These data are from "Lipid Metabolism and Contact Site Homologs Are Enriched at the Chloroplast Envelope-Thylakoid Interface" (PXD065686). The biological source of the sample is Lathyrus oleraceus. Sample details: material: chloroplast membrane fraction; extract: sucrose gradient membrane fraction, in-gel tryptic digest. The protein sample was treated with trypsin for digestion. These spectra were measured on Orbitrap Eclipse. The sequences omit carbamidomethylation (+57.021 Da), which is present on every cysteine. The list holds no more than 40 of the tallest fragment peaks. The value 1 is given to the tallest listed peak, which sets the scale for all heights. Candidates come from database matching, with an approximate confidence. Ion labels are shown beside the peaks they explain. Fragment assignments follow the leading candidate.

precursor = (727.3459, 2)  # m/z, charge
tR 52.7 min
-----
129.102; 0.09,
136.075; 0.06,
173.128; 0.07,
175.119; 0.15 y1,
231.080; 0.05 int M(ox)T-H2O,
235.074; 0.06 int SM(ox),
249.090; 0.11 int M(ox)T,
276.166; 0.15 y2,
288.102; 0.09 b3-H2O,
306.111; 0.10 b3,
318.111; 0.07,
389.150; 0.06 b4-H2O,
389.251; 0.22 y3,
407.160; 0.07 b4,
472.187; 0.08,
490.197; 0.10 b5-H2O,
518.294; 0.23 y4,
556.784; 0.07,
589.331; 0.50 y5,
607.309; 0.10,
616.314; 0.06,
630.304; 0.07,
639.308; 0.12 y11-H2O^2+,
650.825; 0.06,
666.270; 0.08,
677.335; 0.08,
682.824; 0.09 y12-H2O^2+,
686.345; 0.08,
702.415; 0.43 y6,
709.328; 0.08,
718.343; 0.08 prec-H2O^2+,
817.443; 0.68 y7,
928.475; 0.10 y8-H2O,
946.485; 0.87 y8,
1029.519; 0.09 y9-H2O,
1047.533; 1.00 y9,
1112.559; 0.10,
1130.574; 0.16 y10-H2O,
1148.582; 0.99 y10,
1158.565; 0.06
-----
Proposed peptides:
1. ASM(ox)TTEDLAELTR, confident, 99%
Modified residues: oxidation on M3; Chemical formula: C58H100N16O25S; Precursor error: +0.4 ppm; Bonds covered: 10 of 12; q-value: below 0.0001; Source protein: Peptidase M16C associated domain-containing protein (KIW84_046508, A0A9D4XR61); Position in protein: 573-585; Taxon: Pisum sativum; Neutral mass: 1452.677 Da